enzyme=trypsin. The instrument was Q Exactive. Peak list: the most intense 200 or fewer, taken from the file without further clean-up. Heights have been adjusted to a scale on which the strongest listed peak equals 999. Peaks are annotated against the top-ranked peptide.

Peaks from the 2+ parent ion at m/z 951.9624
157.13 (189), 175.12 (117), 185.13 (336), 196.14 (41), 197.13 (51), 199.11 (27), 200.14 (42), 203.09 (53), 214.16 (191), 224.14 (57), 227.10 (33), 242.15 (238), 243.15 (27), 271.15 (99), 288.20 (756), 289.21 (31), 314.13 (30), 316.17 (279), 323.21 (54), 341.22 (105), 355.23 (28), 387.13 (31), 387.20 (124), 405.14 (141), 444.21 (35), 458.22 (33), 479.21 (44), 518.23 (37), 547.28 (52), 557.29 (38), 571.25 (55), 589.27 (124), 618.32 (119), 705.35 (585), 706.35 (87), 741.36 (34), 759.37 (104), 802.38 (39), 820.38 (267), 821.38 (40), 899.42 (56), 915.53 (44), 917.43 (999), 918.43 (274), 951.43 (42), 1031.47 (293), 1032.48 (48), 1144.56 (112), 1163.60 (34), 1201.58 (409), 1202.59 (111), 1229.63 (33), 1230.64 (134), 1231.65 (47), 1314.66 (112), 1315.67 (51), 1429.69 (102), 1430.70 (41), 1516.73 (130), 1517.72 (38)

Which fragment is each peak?
175.12 -> y1+ +R; 288.20 -> y2+ +I; 547.28 -> y5+ +GSD; 618.32 -> y6+ +A; 705.35 -> y7+ +S; 820.38 -> y8+ +N[+0.9840]; 917.43 -> y9+ +P; 1031.47 -> y10+ +N; 1144.56 -> y11+ +L; 1201.58 -> y12+ +G; 1314.66 -> y13+ +L; 1429.69 -> y14+ +D; 1516.73 -> y15+ +S; 185.13 -> b2+ +AI; 316.17 -> b3+ +M; 387.20 -> b4+ +A; 589.27 -> b6+ +SD; 759.37 -> b8+ +LG; 802.38 -> y8-H2O+; 899.42 -> y9-H2O+; 571.25 -> b6-H2O+; 741.36 -> b8-H2O+; 157.13 -> a2+; 203.09 -> internal-MA; 405.14 -> internal-MASD; 289.21 -> y2+ isotope; 821.38 -> y8+ isotope; 918.43 -> y9+ isotope; 1032.48 -> y10+ isotope; 1202.59 -> y12+ isotope; 1315.67 -> y13+ isotope; 1430.70 -> y14+ isotope; 1517.72 -> y15+ isotope

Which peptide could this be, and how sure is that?
* AIMASDLGLNPN[+0.9840]SAGSDIR | 0.99

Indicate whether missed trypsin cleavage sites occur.
No.

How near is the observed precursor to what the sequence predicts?
The calculated m/z is 951.9649, so the error is -2.6 ppm.